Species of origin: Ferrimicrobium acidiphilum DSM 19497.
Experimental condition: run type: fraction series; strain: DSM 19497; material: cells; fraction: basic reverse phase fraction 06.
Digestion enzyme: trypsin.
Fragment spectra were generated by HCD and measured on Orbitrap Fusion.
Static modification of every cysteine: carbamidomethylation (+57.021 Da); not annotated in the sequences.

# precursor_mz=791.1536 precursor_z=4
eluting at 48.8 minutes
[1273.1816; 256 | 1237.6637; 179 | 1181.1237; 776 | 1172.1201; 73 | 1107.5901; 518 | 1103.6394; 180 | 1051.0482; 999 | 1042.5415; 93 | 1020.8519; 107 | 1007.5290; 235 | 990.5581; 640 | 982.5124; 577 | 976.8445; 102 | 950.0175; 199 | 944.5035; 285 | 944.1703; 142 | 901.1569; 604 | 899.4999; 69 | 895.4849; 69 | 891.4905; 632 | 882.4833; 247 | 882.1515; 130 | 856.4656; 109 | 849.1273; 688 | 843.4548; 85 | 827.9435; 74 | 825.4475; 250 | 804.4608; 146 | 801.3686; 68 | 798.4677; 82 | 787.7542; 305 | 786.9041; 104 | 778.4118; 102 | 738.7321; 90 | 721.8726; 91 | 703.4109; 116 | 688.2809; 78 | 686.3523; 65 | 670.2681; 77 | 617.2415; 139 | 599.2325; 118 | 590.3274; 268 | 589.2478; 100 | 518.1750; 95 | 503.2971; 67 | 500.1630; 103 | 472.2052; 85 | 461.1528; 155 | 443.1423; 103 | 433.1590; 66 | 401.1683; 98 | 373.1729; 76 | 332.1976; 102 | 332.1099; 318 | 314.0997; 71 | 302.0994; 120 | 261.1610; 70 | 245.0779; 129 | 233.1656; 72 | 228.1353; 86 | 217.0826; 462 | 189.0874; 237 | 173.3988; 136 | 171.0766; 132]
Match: TDDEGVAIFISDTSDKLNHLVSTLSTAGVR - secure
Modifications: none
Elemental formula: C135H221N37O50
Theoretical neutral mass: 3160.5888 Da
Precursor mass error: -1.1 ppm
Bonds covered: 21 of 29
Neutral mass: 3160.585 Da
Cleavage: one end was not made by the enzyme
Order not shown by the fragments: S14-D15, K16-H19, T26-R30
Peaks accounted for: a2 (189.0874) | b2 (217.0826) | internal-LN (228.1353) | internal-IF-28 (233.1656) | internal-DE (245.0779) | internal-IF (261.1610) | internal-DEG (302.0994) | b3-18 (314.0997) | b3 (332.1099) | internal-AIF (332.1976) | internal-DEGV (401.1683) | a4 (433.1590) | b4-18 (443.1423) | b4 (461.1528) | b5-18 (500.1630) | y5 (503.2971) | b5 (518.1750) | a6 (589.2478) | y6 (590.3274) | b6-18 (599.2325) | b6 (617.2415) | b7-18 (670.2681) | b7 (688.2809) | y7 (703.4109) | y21^3+ (738.7321) | parent-17^4+ (786.9041) | y22^3+ (787.7542) | y15^2+ (798.4677) | b8 (801.3686) | y8 (804.4608) | y23^3+ (825.4475) | y24^3+ (849.1273) | y25^3+ (882.1515) | y25^3+ M+1 (882.4833) | y9 (891.4905) | y17^2+ (899.4999) | y26^3+ (901.1569) | y27^3+ (944.1703) | y27^3+ M+1 (944.5035) | y18^2+ (950.0175) | y28^3+ (982.5124) | y10 (990.5581) | y19^2+ (1007.5290) | y29^3+ (1020.8519) | y20-17^2+ (1042.5415) | y20^2+ (1051.0482) | y11 (1103.6394) | y21^2+ (1107.5901) | y22-18^2+ (1172.1201) | y22^2+ (1181.1237) | y23^2+ (1237.6637) | y24^2+ (1273.1816)